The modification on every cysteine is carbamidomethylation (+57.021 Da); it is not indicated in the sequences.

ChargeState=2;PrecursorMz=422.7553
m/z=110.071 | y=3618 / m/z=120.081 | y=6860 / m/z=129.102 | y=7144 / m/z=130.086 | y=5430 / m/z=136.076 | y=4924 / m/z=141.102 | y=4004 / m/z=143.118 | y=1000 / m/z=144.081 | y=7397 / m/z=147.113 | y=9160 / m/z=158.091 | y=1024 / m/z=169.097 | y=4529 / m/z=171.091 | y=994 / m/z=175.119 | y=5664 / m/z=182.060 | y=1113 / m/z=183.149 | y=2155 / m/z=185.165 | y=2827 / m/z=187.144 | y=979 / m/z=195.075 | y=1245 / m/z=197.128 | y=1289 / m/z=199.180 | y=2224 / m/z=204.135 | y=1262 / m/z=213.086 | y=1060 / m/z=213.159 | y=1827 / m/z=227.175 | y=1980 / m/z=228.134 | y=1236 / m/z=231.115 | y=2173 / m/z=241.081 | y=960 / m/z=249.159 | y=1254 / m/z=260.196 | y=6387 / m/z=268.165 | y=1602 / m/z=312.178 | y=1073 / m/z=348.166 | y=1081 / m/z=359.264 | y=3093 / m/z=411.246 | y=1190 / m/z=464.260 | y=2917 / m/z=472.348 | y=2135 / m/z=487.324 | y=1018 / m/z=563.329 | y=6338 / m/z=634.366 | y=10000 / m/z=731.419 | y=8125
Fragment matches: 158.091 -> y1-NH3, 175.119 -> y1, 183.149 -> a2, 268.165 -> int. PAV, 348.166 -> y2-NH3, 464.260 -> y3, 563.329 -> y4, 634.366 -> y5, 731.419 -> y6
Best candidate: IPAVVW[Trp->Kynurenin]R
Certainty: probable, 90%
Formula: C40H65N11O9; Theoretical neutral mass: 843.4967 Da; Bond coverage: 5 of 6; Protein match: phosphatidylinositol-3,5-bisphosphate 3-phosphatase (LOC118274483, A0A2H1V9A1); Location: 286-292; Protein's organism: Spodoptera frugiperda; Measured neutral mass: 843.496 Da; Order not shown by the fragments: V5-W6

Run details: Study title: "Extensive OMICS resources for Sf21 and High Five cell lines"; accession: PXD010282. The study's record names Spodoptera frugiperda and Trichoplusia ni. Sample details: strain: Sf21; material: cells; extract: tryptic peptides, high pH reversed-phase prefractionated; method: MaxQuant Andromeda peak list, HCD FTMS. Enzyme: trypsin. Fragment m/z values are singly charged equivalents where a charge could be assigned, and as recorded otherwise.